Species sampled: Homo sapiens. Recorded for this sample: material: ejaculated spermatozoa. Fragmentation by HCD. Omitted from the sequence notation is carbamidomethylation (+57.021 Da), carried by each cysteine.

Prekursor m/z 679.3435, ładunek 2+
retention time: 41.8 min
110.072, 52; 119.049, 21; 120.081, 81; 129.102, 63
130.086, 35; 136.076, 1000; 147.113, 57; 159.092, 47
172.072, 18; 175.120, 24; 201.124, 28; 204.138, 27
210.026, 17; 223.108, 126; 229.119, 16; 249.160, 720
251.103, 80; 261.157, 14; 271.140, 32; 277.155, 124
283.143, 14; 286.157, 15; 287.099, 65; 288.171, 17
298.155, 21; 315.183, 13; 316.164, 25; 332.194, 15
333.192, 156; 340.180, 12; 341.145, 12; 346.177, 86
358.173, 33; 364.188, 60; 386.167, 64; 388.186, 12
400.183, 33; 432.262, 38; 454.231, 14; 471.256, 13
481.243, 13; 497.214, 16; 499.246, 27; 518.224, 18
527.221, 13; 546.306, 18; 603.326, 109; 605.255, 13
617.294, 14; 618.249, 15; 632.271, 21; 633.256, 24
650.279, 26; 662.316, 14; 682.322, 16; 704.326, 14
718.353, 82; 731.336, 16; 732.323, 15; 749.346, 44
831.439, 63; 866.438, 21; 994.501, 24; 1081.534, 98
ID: YISYLDGNVWK
Confidence in the match: 0.50
Close rivals: YISYIDGNVWK - 0.50
I/L variants: identical fragment masses.
Observed mass: 1356.672 Da
Peak annotations under the best match: 136.076 (imm Y), 249.160 (a2+), 333.192 (y2+), 223.108 (internal SY-CO), 277.155 (b2+), 603.326 (y5+), 1081.534 (y9+), 346.177 (b3-H2O+), 718.353 (y6+), 251.103 (internal SY), 287.099 (internal DGN), 386.167 (internal DGNV), 129.102 (y1-H2O+), 831.439 (y7+), 364.188 (b3+), 147.113 (y1+), 159.092 (imm W), 432.262 (y3+), 130.086 (y1-NH3+), 400.183 (internal LDGN), 271.140 (internal GNV), 201.124 (internal IS), 316.164 (y2-NH3+), 994.501 (y8+), 172.072 (internal GN), 546.306 (y4+), 229.119 (internal LD), 286.157 (internal VW), 315.183 (y2-H2O+)